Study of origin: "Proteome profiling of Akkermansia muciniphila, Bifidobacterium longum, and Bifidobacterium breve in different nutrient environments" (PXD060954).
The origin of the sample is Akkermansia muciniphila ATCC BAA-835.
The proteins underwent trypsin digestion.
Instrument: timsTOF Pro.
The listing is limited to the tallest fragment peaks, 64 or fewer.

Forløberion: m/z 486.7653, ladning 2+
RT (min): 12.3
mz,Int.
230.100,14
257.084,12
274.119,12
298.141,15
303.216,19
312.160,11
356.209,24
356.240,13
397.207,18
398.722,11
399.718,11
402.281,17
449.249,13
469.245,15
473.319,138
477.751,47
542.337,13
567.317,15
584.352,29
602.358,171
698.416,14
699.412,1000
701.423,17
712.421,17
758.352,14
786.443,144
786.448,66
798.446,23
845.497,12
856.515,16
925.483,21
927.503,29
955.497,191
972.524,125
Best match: WSPEAVKR (confident)
PTMs: none; Precursor mass error: -2.9 ppm; Bond coverage: 7 of 7; Protein: L-fucose isomerase (fucI, B2UN39); Organism: Akkermansia muciniphila
Annotation:
303.216: y2
402.281: y3
473.319: y4
602.358: y5
699.412: y6
786.448: y7
274.119: b2
399.718: b7 2+
584.352: y5-H2O
972.524: prec
298.141: internal PEA
397.207: internal PEAV